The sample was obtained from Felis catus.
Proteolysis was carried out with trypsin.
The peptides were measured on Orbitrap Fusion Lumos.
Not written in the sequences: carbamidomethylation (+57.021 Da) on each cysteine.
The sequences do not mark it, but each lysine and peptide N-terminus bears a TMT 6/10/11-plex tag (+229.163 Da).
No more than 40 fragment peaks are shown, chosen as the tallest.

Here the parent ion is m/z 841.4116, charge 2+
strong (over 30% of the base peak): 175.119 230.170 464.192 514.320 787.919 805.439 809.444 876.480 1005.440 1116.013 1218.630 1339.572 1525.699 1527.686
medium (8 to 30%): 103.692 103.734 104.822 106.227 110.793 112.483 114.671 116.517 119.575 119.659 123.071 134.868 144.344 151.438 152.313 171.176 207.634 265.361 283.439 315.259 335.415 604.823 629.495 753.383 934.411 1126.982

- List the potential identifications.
  1) LGNYAGAVQDCER, 0.99

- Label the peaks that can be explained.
  - 175.12: y(1)+
- 464.19: y(3)+
- 934.41: y(8)+
- 1005.44: y(9)+
- 1339.57: y(12)+
- 514.32: b(3)+
- 805.44: b(6)+
- 876.48: b(7)+
- 1218.63: b(10)+
- 315.26: a(1)+
- 230.17: cleaved tag

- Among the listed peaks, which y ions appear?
  y1, y3, y8, y9 and y12.

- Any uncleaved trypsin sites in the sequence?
  Missed cleavages: none.

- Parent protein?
  Small glutamine-rich tetratricopeptide repeat-containing protein alpha (SGTA, M3WN94), residues 159 to 171.